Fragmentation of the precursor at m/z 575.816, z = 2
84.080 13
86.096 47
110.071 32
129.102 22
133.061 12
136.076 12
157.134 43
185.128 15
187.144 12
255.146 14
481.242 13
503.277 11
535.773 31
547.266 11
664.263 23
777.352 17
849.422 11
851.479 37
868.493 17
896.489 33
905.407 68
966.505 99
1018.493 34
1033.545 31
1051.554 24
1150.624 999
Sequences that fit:
* ALDTIRPEHV (0.99)
Modifications: none
Theoretical neutral mass: 1149.6142 Da
Intensity explained: 82%
Backbone bonds with an ion: 5 of 9
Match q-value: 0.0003
Taxon: Homo sapiens
Measured neutral mass: 1149.617 Da
Order not shown by the fragments: A1-L2, T4-R6, P7-E8
Marked peaks:
  1150.624 parent+
  966.505 y8+
  86.096 immonium L/I
  157.134 a2+
  851.479 y7+
  896.489 b8+
  110.071 immonium H
  1033.545 b9+
  868.493 a8+
  185.128 b2+
  255.146 y2+
  481.242 y4+

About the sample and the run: Sampled organism(s): Homo sapiens. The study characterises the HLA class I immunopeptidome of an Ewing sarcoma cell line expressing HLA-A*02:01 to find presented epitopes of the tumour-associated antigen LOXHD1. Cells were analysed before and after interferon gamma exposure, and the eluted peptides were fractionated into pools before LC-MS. Sample conditions: run type: fraction series; strain: SK-N-MC expressing HLA-A*02:01; material: cells; health: Ewing sarcoma; treatment: untreated; extract: HLA class I peptides (bb7.2 immunoprecipitation); fraction: 6. Protease: none. Spectra were acquired on Orbitrap Fusion.